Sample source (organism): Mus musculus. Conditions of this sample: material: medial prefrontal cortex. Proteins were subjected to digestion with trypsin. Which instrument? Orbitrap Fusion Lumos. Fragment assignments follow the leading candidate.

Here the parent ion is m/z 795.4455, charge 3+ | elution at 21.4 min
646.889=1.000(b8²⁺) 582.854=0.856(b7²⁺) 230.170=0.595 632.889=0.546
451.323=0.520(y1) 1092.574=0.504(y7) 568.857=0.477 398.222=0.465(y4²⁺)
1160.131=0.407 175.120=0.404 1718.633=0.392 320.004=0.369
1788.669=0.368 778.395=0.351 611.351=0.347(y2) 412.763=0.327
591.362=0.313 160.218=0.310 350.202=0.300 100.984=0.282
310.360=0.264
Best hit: (tmtpro)-K(tmtpro)GAGGGQQPAEPSC(cam)K(tmtpro)
Assignment confidence: 90%
Also possible: none found
Modifications: a TMTpro tag on the N-terminus, a TMTpro tag on K1, carbamidomethylation on C14 and a TMTpro tag on K15; Molecular formula: C83[13C]21H173N23[15N]6O31S; Calculated monoisotopic mass: 2383.3100 Da; Error: +2.0 ppm; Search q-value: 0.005; From protein: Alpha-2A adrenergic receptor (Adra2a, Q01338); Taxon: Mus musculus; Stretches of unproven order: K1-Q7, P9-E11, P12-S13